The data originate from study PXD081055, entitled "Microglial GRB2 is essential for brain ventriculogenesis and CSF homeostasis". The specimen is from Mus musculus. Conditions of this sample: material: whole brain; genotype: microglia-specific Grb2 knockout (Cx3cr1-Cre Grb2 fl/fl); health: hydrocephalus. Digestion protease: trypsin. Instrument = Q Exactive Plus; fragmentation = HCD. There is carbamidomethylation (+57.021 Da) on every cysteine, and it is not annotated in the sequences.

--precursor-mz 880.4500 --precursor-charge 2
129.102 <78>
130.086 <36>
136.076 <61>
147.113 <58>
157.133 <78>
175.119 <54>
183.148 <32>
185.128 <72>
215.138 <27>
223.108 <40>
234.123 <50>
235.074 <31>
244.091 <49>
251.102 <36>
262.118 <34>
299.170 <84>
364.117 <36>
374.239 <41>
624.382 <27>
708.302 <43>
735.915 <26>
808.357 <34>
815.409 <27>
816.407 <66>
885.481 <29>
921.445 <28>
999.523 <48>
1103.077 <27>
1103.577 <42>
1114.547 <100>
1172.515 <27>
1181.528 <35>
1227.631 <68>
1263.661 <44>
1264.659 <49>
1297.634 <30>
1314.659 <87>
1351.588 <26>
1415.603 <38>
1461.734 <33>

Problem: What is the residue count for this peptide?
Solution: 16 amino acid residues.

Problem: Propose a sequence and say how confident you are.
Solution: ALNFSLDNSSSHLNLK
Probability: 99%

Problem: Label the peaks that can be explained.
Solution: 1114.547 [y10], 1314.659 [y12], 299.170 [b3], 129.102 [y1-H2O], 157.133 [a2], 185.128 [b2], 1227.631 [y11], 147.113 [y1], 234.123 [internal NF-CO], 999.523 [y9], 374.239 [y3], 130.086 [y1-NH3], 262.118 [internal NF], 1461.734 [y13], 1297.634 [y12-NH3], 885.481 [y8], 624.382 [y5]